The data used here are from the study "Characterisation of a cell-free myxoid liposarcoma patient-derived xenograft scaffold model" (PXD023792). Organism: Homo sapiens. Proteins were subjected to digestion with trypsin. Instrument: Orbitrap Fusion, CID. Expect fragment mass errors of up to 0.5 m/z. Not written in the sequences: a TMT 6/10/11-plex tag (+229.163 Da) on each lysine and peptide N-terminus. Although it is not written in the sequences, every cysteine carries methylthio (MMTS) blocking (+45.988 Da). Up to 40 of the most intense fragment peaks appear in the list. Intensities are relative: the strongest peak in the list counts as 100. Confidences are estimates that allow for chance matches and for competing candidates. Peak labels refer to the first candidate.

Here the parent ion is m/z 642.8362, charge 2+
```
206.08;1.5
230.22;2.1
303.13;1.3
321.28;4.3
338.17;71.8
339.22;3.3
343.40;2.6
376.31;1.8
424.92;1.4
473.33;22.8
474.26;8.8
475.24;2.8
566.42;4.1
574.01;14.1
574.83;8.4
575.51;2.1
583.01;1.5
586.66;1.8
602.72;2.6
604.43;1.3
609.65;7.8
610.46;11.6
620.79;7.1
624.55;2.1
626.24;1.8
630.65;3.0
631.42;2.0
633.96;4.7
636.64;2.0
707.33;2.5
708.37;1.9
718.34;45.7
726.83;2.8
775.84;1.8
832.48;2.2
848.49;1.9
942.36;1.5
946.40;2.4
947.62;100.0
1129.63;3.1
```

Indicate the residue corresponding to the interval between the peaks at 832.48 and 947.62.
Peak-to-peak difference 115.14; matches aspartate (D), residue mass 115.03.

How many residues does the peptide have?
9 residues in total.

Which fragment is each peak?
  338.17 y2
  566.42 y4
  343.40 b1
  832.48 b6
  947.62 b7
  321.28 y2-NH3
  633.96 prec-H2O++

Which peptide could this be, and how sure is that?
LGCGLLDYR 85%

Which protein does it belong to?
Presequence protease, mitochondrial (PITRM1, Q5JRX3), residues 625 to 633.

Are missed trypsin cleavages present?
No.

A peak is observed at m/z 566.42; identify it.
For m/z 566.42, the assignment is y4: the last 4 residues (LDYR), charge 1+.

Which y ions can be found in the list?
y2 and y4.